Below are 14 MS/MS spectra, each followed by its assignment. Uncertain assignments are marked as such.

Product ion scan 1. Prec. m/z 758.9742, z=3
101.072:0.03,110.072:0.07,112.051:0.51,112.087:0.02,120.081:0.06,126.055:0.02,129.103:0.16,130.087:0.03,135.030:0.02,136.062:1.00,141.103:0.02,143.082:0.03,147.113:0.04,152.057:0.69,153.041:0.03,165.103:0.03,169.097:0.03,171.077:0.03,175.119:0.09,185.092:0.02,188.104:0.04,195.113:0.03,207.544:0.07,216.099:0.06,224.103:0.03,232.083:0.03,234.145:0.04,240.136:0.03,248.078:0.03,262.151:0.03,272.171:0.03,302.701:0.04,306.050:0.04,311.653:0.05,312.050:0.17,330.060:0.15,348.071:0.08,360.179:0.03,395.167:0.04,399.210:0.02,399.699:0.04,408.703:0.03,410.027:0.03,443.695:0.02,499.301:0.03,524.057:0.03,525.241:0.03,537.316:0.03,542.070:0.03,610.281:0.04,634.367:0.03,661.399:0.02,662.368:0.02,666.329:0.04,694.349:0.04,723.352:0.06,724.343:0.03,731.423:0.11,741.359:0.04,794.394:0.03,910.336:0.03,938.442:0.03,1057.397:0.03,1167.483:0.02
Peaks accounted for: 175.119 -> y(1); 262.151 -> y(2); 399.210 -> y(3); 216.099 -> b(2); 666.329 -> y(6)-H3PO4; 723.352 -> y(7)-H3PO4; 794.394 -> y(8)-H3PO4; 938.442 -> y(10)-H3PO4; 188.104 -> a(2); 101.072 -> Q immonium; 110.072 -> H immonium; 112.087 -> R-NH3 immonium; 120.081 -> F immonium
Proposed peptide: NTTDQGM(ox)FVNDGSAGPS(ph)THSR - weak / NTTDQGM(ox)FVNDGSAGPST(ph)HSR - very weak / NTTDQGM(ox)FVNDGS(ph)AGPSTHSR - very weak
The fragments leave the site open.
Precursor neutral mass: 2273.901 Da

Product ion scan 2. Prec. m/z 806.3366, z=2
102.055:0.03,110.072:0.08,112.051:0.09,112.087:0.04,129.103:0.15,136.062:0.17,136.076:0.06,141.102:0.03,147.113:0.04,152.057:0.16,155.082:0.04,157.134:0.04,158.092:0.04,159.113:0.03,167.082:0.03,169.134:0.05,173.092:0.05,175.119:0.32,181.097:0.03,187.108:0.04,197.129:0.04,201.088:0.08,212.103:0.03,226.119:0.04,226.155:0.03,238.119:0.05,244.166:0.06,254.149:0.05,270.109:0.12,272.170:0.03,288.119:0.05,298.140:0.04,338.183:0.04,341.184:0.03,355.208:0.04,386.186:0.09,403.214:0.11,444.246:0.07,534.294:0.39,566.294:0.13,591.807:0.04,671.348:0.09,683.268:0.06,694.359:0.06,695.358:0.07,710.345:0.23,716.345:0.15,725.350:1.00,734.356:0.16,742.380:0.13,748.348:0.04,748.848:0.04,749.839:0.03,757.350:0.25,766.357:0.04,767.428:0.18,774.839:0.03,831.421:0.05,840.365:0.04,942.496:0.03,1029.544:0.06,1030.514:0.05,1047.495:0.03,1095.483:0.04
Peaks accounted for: 175.119 -> y(1); 403.214 -> y(3); 734.356 -> y(6); 831.421 -> y(7); 566.294 -> y(10)(2+); 158.092 -> y(1)-NH3; 386.186 -> y(3)-NH3; 767.428 -> y(7)-CH4SO; 534.294 -> y(10)-CH4SO(2+); 683.268 -> b(7)-H3PO4; 757.350 -> precursor-H3PO4(2+); 112.087 -> R-NH3 immonium
Proposed peptide: (pyro)-QSS(ph)DSGRPM(ox)AIPMR - moderate / (pyro)-QS(ph)SDSGRPM(ox)AIPMR - very weak
The fragments leave the site open.
Precursor neutral mass: 1610.659 Da

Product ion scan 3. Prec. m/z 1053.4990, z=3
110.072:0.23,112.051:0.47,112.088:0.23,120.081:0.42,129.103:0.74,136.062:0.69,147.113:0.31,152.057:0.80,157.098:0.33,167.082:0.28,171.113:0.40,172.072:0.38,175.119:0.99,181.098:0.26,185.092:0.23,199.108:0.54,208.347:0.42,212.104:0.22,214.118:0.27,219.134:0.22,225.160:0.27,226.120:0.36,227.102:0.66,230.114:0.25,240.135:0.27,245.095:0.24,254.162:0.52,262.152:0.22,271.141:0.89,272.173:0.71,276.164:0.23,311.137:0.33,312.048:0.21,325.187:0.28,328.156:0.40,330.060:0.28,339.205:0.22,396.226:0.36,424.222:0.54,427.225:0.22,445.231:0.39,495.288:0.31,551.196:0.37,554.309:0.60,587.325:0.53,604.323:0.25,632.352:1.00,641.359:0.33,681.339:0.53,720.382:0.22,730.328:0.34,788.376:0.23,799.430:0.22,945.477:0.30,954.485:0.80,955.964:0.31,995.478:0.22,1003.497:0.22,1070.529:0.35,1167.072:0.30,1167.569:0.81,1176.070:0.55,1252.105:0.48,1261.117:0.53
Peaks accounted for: 175.119 -> y(1); 587.325 -> y(6); 1070.529 -> y(22)(2+); 1176.070 -> y(24)(2+); 171.113 -> b(2); 641.359 -> b(7); 1167.072 -> y(24)-H2O(2+); 1167.569 -> y(24)-NH3(2+); 1261.117 -> y(26)-H3PO4(2+); 424.222 -> b(5)-NH3; 271.141 -> int. GVN; 112.088 -> R-NH3 immonium
Proposed peptide: LGVNGVTS(ph)PNGSNSNLRPSSSPTGPNGVQAGR - weak
Precursor neutral mass: 3157.475 Da

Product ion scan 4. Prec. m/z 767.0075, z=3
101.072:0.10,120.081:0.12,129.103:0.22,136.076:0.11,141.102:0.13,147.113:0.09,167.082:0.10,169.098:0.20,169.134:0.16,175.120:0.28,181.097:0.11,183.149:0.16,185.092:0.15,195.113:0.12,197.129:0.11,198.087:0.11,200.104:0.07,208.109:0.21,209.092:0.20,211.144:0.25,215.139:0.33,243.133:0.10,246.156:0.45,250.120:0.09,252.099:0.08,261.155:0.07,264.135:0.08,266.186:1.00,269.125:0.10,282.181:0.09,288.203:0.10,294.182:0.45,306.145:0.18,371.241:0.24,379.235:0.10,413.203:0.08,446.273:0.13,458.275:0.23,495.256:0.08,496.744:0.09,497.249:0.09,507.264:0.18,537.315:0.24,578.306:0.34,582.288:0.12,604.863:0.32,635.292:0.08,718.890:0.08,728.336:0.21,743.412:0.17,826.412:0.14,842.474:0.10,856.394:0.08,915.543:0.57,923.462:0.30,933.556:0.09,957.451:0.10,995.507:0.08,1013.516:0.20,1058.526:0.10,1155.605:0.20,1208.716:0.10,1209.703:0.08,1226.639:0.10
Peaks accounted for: 175.120 -> y(1); 246.156 -> y(2); 181.097 -> y(3)(2+); 728.336 -> y(6); 856.394 -> y(7); 957.451 -> y(8); 211.144 -> b(2); 183.149 -> a(2); 101.072 -> Q immonium; 120.081 -> F immonium; 136.076 -> Y immonium
Proposed peptide: IPSRQPSLT(ph)T(ph)TTQGYFDAR - very weak / IPSRQPS(ph)LT(ph)TTTQGYFDAR - very weak / IPS(ph)RQPSLT(ph)TTTQGYFDAR - very weak / IPSRQPSLT(ph)TT(ph)TQGYFDAR - very weak
The fragments leave the site open.
Precursor neutral mass: 2298.001 Da

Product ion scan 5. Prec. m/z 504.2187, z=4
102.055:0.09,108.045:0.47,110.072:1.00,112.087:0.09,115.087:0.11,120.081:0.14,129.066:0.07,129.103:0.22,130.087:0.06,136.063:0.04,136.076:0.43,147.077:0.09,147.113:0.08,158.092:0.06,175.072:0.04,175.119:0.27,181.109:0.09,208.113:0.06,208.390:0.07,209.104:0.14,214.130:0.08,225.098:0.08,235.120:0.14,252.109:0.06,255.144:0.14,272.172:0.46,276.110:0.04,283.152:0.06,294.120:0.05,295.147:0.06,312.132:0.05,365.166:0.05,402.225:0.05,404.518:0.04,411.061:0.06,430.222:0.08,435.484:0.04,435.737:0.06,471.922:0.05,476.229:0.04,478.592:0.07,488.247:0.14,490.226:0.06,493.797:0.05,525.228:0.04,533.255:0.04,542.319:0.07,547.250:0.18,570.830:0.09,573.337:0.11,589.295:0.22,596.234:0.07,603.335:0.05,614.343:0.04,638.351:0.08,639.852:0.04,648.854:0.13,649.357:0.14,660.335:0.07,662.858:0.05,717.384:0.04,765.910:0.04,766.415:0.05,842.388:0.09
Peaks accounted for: 175.119 -> y(1); 272.172 -> y(2); 488.247 -> y(4); 589.295 -> y(5); 295.147 -> y(5)(2+); 660.335 -> y(6); 214.130 -> b(2); 596.234 -> b(10)(2+); 158.092 -> y(1)-NH3; 255.144 -> y(2)-NH3; 283.152 -> b(3)-H3PO4; 430.222 -> b(4)-H3PO4; 842.388 -> b(8)-H3PO4; 490.226 -> b(9)-H3PO4(2+); 547.250 -> b(10)-H3PO4(2+); 147.077 -> int. SS-CO; 175.072 -> int. SS; 225.098 -> int. SH; 252.109 -> int. HN; 294.120 -> int. SSH-H2O; 312.132 -> int. SSH; 102.055 -> E immonium; 110.072 -> H immonium; 112.087 -> R-NH3 immonium; 120.081 -> F immonium; 136.076 -> Y immonium
Proposed peptide: RGS(ph)FTSSHHNYATSEPR - moderate / RGSFTSS(ph)HHNYATSEPR - very weak / RGSFTS(ph)SHHNYATSEPR - very weak / RGSFT(ph)SSHHNYATSEPR - very weak
The fragments leave the site open.
Precursor neutral mass: 2012.846 Da

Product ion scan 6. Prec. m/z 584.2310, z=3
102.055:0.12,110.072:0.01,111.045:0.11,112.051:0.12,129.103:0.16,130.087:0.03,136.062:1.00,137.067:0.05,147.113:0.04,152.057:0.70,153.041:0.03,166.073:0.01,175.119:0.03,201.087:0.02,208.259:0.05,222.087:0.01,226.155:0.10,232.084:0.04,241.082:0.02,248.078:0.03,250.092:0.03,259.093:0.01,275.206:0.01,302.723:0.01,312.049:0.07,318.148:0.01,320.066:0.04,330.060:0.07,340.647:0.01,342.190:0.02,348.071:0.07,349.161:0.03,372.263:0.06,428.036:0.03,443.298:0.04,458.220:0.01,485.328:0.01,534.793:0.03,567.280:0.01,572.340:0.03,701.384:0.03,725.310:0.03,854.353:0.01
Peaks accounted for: 147.113 -> y(1); 275.206 -> y(2); 372.263 -> y(3); 443.298 -> y(4); 572.340 -> y(5); 701.384 -> y(6); 458.220 -> b(4); 129.103 -> y(1)-H2O; 130.087 -> y(1)-NH3; 342.190 -> y(6)-H2O(2+); 102.055 -> E immonium
Proposed peptide: KAEES(ph)S(ph)EEEEAPKK - strong
Formula: C65H109N17O35P2
Backbone bonds with an ion: 7 of 13
Precursor neutral mass: 1749.671 Da

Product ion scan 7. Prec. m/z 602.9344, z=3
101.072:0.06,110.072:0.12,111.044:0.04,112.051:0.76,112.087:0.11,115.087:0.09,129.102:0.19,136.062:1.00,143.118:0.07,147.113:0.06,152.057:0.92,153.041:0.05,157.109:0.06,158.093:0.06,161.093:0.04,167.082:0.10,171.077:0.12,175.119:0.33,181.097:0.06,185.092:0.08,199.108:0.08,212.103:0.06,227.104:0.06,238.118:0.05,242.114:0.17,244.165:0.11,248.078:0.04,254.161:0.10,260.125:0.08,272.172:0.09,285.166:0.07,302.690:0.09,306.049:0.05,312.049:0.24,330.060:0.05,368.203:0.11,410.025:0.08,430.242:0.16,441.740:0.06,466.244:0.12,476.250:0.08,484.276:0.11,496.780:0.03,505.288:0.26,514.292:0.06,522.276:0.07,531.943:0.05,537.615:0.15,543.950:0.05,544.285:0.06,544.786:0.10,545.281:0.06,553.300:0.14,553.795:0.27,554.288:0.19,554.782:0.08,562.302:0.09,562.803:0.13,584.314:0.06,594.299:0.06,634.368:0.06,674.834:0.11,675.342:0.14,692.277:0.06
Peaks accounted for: none
Proposed peptide: unidentified
Precursor neutral mass: 1805.781 Da

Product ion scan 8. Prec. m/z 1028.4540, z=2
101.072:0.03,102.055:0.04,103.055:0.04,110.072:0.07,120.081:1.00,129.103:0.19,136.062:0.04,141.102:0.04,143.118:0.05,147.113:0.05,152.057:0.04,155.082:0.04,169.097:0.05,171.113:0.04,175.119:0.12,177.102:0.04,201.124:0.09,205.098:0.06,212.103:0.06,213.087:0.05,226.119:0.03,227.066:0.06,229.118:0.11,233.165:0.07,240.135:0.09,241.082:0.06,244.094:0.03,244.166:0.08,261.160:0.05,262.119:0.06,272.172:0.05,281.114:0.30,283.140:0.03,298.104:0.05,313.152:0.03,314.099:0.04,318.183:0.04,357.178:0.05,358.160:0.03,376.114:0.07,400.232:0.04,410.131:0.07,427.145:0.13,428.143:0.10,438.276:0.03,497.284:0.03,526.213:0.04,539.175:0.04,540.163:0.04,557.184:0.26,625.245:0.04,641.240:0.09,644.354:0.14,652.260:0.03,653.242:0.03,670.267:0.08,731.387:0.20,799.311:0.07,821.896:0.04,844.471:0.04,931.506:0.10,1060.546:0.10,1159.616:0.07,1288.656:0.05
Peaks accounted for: 175.119 -> y(1); 400.232 -> y(4); 644.354 -> y(6); 731.387 -> y(7); 844.471 -> y(8); 931.506 -> y(9); 1060.546 -> y(10); 1159.616 -> y(11); 1288.656 -> y(12); 227.066 -> b(2)-H3PO4; 314.099 -> b(3)-H3PO4; 428.143 -> b(4)-H3PO4; 557.184 -> b(5)-H3PO4; 670.267 -> b(6)-H3PO4; 799.311 -> b(7)-H3PO4; 141.102 -> int. PA-CO; 155.082 -> int. GP; 169.097 -> int. PA; 177.102 -> int. FG-CO; 201.124 -> int. SI; 205.098 -> int. FG; 226.119 -> int. GPA; 229.118 -> int. EV; 244.094 -> int. NE; 357.178 -> int. NEL; 358.160 -> int. EVE; 102.055 -> E immonium; 120.081 -> F immonium
Proposed peptide: (ac)-S(ph)DSNELEVESISPFGPAR - moderate / (ac)-SDS(ph)NELEVESISPFGPAR - very weak
The fragments leave the site open.
Precursor neutral mass: 2054.893 Da

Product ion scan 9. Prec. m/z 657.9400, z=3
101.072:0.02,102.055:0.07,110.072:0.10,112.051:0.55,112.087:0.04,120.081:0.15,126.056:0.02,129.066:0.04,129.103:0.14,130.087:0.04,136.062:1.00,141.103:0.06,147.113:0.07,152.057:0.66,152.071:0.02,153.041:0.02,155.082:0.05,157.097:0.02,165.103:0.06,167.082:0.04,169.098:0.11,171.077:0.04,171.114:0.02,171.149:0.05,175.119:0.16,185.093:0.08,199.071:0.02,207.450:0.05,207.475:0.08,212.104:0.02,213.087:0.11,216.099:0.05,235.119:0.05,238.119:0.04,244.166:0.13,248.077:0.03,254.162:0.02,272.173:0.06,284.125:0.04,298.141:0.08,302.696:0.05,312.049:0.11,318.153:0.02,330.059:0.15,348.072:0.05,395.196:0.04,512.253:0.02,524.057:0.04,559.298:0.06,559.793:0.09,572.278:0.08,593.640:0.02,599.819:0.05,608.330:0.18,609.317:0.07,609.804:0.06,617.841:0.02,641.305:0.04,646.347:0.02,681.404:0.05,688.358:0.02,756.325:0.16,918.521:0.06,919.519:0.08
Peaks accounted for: 147.113 -> y(1); 244.166 -> y(2); 559.298 -> y(5); 688.358 -> y(6); 129.103 -> y(1)-H2O; 130.087 -> y(1)-NH3; 512.253 -> b(5)-H3PO4; 641.305 -> b(6)-H3PO4; 756.325 -> b(7)-H3PO4; 102.055 -> E immonium; 112.087 -> R-NH3 immonium
Proposed peptide: SRNAT(ph)EDPDAM(ox)EVDTPK - weak / S(ph)RNATEDPDAM(ox)EVDTPK - weak
The fragments leave the site open.
Precursor neutral mass: 1970.798 Da

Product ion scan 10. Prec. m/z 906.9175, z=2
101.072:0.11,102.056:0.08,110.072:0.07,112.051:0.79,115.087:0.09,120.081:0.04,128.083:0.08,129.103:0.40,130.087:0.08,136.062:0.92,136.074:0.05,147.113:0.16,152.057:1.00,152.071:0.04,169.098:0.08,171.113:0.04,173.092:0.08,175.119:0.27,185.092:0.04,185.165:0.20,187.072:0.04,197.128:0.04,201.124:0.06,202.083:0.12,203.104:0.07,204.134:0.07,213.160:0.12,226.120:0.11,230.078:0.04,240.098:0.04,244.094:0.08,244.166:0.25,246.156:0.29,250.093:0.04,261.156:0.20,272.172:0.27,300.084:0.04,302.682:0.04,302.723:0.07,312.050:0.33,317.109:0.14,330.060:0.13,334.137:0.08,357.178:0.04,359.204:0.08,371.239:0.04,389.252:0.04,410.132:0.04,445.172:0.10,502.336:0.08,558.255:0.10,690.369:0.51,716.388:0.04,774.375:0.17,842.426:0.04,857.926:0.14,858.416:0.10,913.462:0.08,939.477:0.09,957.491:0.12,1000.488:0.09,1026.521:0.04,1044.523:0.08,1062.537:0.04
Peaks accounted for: 175.119 -> y(1); 272.172 -> y(2); 359.204 -> y(3); 690.369 -> y(6); 202.083 -> b(2); 317.109 -> b(3); 445.172 -> b(4); 558.255 -> b(5); 957.491 -> y(9)-H2O; 1044.523 -> y(10)-H3PO4; 300.084 -> b(3)-NH3; 857.926 -> precursor-H3PO4(2+); 357.178 -> int. DQL; 101.072 -> Q immonium; 110.072 -> H immonium
Proposed peptide: SNDQLLS(ph)PTSPPHSPR - moderate / SNDQLLSPTS(ph)PPHSPR - very weak
The fragments leave the site open.
Precursor neutral mass: 1811.820 Da

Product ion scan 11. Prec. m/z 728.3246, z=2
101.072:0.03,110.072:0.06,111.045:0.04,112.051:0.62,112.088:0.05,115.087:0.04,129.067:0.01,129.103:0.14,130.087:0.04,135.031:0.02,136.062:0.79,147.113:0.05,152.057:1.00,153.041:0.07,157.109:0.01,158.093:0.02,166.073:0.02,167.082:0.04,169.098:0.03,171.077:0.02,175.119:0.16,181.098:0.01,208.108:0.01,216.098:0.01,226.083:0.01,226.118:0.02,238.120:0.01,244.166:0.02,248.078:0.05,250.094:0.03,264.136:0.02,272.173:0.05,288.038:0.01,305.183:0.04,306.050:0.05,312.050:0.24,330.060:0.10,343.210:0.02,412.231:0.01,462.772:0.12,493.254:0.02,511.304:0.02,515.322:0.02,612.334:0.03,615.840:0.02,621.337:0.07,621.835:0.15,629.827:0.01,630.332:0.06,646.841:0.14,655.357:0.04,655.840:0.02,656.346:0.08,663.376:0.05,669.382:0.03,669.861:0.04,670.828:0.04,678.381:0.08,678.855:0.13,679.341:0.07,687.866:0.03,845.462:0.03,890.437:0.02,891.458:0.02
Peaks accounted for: 147.113 -> y(1); 305.183 -> y(3); 515.322 -> y(5); 226.118 -> b(2); 129.103 -> y(1)-H2O; 130.087 -> y(1)-NH3; 208.108 -> b(2)-H2O; 493.254 -> b(4)-NH3; 101.072 -> a(1); 679.341 -> precursor-H3PO4(2+); 112.088 -> R-NH3 immonium
Proposed peptide: QPQRPS(ph)S(ph)PLGTK - strong
Formula: C55H96N18O24P2
Backbone bonds with an ion: 4 of 11
Precursor neutral mass: 1454.635 Da

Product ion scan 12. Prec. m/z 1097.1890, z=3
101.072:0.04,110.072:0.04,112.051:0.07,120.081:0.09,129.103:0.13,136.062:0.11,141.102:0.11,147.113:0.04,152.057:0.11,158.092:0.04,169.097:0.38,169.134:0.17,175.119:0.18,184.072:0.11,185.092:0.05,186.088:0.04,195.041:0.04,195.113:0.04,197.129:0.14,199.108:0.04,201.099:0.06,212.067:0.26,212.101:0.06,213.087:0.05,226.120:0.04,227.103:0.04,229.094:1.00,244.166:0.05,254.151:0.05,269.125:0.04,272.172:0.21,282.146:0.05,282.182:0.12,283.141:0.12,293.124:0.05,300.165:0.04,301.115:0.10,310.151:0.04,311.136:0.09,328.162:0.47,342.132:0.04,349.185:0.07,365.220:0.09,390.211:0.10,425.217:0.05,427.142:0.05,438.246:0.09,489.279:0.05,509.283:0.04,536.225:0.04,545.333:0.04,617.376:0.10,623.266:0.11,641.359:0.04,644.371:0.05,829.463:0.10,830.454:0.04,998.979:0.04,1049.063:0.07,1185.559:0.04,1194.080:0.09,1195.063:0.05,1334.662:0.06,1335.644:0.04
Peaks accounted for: 175.119 -> y(1); 390.211 -> y(3); 489.279 -> y(4); 617.376 -> y(5); 829.463 -> y(7); 229.094 -> b(2); 328.162 -> b(3); 425.217 -> b(4); 158.092 -> y(1)-NH3; 1194.080 -> y(23)-H3PO4(2+); 1334.662 -> y(26)-H3PO4(2+); 212.067 -> b(2)-NH3; 310.151 -> b(3)-H2O; 311.136 -> b(3)-NH3; 201.099 -> a(2); 300.165 -> a(3); 141.102 -> int. PA-CO; 169.097 -> int. PA; 169.134 -> int. VP-CO; 185.092 -> int. PD-CO; 186.088 -> int. AN; 197.129 -> int. VP; 213.087 -> int. PD; 282.182 -> int. PAI; 283.141 -> int. PAN; 365.220 -> int. PVPA; 101.072 -> Q immonium; 120.081 -> F immonium
Proposed peptide: NNVPVPAIPANFQQSSAASSNQAS(ph)PDKVSQR - moderate / NNVPVPAIPANFQQSSAASS(ph)NQASPDKVSQR - very weak / NNVPVPAIPANFQQSSAAS(ph)SNQASPDKVSQR - very weak
The fragments leave the site open.
Precursor neutral mass: 3288.545 Da

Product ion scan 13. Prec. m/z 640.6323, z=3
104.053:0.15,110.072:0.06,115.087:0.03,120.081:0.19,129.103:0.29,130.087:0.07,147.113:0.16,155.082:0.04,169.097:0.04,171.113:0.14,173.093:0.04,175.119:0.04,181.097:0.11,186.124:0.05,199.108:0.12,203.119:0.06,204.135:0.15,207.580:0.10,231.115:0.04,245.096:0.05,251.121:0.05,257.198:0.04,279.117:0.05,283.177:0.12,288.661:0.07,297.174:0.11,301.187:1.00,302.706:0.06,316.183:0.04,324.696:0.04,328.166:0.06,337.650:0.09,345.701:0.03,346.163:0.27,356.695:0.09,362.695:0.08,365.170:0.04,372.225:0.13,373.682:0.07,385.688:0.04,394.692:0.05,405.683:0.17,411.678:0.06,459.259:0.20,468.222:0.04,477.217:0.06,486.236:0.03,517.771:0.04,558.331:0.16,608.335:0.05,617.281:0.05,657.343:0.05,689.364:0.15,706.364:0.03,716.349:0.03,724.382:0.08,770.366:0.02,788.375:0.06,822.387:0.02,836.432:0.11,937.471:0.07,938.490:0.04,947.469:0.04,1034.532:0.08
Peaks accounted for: 147.113 -> y(1); 204.135 -> y(2); 301.187 -> y(3); 372.225 -> y(4); 459.259 -> y(5); 558.331 -> y(6); 689.364 -> y(7); 836.432 -> y(8); 937.471 -> y(9); 1034.532 -> y(10); 517.771 -> y(10)(2+); 257.198 -> b(2); 129.103 -> b(2)(2+); 130.087 -> y(1)-NH3; 186.124 -> y(2)-H2O; 283.177 -> y(3)-H2O; 657.343 -> b(6)-H3PO4; 788.375 -> b(7)-H3PO4; 394.692 -> b(7)-H3PO4(2+); 155.082 -> int. PG; 169.097 -> int. AP; 171.113 -> int. PT-CO; 181.097 -> int. PT-H2O; 199.108 -> int. PT; 231.115 -> int. MV; 245.096 -> int. PM(ox); 251.121 -> int. FM-CO; 279.117 -> int. FM; 477.217 -> int. MPTF; 104.053 -> M immonium; 120.081 -> F immonium
Proposed peptide: KKSS(ph)PM(ox)MPTFMVSAPGK - moderate / KKS(ph)SPM(ox)MPTFMVSAPGK - very weak / KKS(ph)SPMM(ox)PTFMVSAPGK - very weak
The fragments leave the site open.
Precursor neutral mass: 1918.875 Da

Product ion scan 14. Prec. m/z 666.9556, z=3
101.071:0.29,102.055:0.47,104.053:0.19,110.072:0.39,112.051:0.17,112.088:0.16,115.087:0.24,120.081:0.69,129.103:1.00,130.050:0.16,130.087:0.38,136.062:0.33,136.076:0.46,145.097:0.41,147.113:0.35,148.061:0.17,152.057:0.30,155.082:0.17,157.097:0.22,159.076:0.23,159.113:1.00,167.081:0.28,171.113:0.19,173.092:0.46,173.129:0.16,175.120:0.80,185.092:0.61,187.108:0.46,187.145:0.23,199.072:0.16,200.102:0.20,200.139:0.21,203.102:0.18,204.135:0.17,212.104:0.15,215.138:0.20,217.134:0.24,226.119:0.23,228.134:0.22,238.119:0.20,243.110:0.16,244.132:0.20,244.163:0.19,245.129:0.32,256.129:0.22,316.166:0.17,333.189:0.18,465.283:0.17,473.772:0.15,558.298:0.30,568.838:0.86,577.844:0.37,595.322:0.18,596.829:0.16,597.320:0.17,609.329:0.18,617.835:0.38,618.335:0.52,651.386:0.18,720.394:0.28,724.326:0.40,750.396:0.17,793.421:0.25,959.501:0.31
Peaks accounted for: 175.120 -> y(1); 595.322 -> y(5); 793.421 -> y(7); 187.108 -> b(2); 244.132 -> b(3); 959.501 -> y(9)-H3PO4; 226.119 -> b(3)-H2O; 159.113 -> a(2); 238.119 -> int. GTP-H2O; 256.129 -> int. GTP; 316.166 -> int. PFA; 112.088 -> R-NH3 immonium; 120.081 -> F immonium; 136.076 -> Y immonium
Proposed peptide: SVGTPFATT(ph)PS(ph)PTYSVAR - weak / SVGTPFAT(ph)TPS(ph)PTYSVAR - very weak / SVGT(ph)PFATTPS(ph)PTYSVAR - very weak / SVGT(ph)PFATT(ph)PSPTYSVAR - very weak
The fragments leave the site open.
Precursor neutral mass: 1997.845 Da

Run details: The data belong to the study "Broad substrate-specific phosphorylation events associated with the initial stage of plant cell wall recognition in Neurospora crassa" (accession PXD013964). This sample is of Neurospora crassa origin. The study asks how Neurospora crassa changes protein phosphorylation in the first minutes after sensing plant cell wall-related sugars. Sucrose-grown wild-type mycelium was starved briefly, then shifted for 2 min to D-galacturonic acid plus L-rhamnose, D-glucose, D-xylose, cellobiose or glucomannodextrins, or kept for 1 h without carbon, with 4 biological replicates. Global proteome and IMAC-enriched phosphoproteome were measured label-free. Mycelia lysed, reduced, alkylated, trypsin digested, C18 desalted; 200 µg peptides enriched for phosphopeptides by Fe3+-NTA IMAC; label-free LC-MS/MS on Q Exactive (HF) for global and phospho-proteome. Digest: trypsin.